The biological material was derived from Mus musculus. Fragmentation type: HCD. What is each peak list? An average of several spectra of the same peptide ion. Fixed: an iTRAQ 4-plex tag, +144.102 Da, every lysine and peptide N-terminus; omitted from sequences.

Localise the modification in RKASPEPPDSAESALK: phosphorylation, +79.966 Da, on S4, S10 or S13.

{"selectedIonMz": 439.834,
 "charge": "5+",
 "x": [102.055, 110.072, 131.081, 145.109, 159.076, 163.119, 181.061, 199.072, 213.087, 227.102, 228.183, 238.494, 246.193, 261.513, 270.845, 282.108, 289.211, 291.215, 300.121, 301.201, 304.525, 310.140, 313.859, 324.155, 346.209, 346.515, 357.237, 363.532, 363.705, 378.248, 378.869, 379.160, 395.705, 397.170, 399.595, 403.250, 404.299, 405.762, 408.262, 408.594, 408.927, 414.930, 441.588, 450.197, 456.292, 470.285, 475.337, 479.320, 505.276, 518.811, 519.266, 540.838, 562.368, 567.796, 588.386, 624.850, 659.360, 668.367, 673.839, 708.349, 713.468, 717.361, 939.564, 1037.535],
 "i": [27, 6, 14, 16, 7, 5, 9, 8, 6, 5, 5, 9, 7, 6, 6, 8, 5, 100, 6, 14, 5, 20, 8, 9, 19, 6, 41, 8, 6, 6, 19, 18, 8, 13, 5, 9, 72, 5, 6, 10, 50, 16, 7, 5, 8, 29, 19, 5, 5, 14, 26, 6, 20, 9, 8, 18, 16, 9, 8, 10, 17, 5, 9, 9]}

The modification is located at S4, i.e. RKAS(+79.97)PEPPDSAESALK. S4 accounts for b7(3+) at 378.869, b7(2+) at 567.796 and b6 at 1037.535, which S10 cannot do. When tested against y5(2+) at 346.209, b7(3+) at 378.869 and y4 at 562.368, the placement at S4 holds and the placement at S13 does not.

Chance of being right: 0.99
Assignments: 291.215 = y1 +K, 404.299 = y2 +L, 475.337 = y3 +A, 562.368 = y4 +S, 346.209 = y5(2+) +E, 1037.535 = b6, 346.515 = b6(3+), 567.796 = b7(2+) +P, 378.869 = b7(3+), 673.839 = b9(2+) +PD, 717.361 = b10(2+) +S, 713.468 = b4-98, 357.237 = b4-98(2+), 405.762 = b5-98(2+), 939.564 = b6-98, 470.285 = b6-98(2+), 518.811 = b7-98(2+), 624.850 = b9-98(2+), 668.367 = b10-98(2+), 708.349 = b10-18(2+), 131.081 = int. SA-28, 159.076 = int. SA, 213.087 = int. PD, 227.102 = int. PE, 282.108 = int. PDS-18, 300.121 = int. PDS, 310.140 = int. PPD, 324.155 = int. PEP, 397.170 = int. PPDS, 102.055 = imm E, 145.109 = cleaved tag